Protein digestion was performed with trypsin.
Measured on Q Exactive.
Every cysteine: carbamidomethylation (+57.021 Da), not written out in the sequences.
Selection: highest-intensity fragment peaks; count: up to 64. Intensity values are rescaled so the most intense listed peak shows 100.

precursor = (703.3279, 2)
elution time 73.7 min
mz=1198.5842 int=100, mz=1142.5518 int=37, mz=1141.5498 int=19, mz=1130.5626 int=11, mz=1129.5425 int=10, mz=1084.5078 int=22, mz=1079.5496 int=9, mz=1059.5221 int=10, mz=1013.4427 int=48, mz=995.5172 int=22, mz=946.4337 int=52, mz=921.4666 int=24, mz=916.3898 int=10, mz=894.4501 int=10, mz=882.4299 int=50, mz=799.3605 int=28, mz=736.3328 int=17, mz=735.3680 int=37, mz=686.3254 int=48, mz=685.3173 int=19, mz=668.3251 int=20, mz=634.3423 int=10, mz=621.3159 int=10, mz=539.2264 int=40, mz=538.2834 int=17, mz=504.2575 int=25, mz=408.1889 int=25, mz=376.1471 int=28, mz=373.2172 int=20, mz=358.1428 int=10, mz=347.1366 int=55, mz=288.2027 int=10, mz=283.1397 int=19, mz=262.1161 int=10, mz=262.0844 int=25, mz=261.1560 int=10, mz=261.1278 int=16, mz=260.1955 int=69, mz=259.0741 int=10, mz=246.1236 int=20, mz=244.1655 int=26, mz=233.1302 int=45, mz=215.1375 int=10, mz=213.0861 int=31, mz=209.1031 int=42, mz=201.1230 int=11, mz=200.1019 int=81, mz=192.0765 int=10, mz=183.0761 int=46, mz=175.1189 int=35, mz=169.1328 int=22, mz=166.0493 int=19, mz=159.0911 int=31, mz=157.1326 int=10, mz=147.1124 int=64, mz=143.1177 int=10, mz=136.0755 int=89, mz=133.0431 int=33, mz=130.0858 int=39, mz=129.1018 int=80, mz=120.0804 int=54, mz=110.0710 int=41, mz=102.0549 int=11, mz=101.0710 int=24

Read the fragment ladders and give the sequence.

The uncharged mass of the precursor at m/z 703.3279 (2+) is 1404.641 Da.

y series, read from the C-terminus, starting from water plus a proton (19.018):
y1 147.1124: +128.0946 = K
y2 260.1955: +113.0831 = L/I
y4 538.2834: +278.0879 = a gap that fits D + Y, or M + M(+15.99) (order open)
y5 685.3173: +147.0339 = M(+15.99)
y6 799.3605: +114.0432 = N
y7 946.4337: +147.0732 = F
y8 1059.5221: +113.0884 = L/I
Interval from the last y ion to the full peptide (MH+): 346.13 = a gap that fits C(+57.02) + W (order open)

Here is the b series, read from the N-terminus and starting from a proton (1.007):
b2 200.1019: +199.0946 = a gap that fits A + Q (order open)
b3 347.1366: +147.0347 = M(+15.99)

From these steps alone: <gap 199.0946>M(ox)LFNM(ox)<gap 278.0879>LK. L stands for leucine or isoleucine, which have the same mass.

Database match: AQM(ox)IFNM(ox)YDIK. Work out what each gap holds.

199.0946: AQ, 199.096 by calculation
278.0879: YD, 278.090 by calculation
Whole peptide: calculated 1404.642 Da, measured 1404.641.

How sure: very high
Peak assignments: y1 = 147.11 | y2 = 260.20 | y4 = 538.28 | y5 = 685.32 | y6 = 799.36 | y7 = 946.43 | y8 = 1059.52 | b2 = 200.10 | b3 = 347.14 | y1-H2O = 129.10 | y1-NH3 = 130.09 | y6-CH4SO = 735.37 | y7-CH4SO = 882.43 | y8-CH4SO = 995.52 | y9-CH4SO = 1142.55 | b2-NH3 = 183.08 | b3-CH4SO = 283.14 | imm. Q = 101.07 | imm. F = 120.08 | imm. Y = 136.08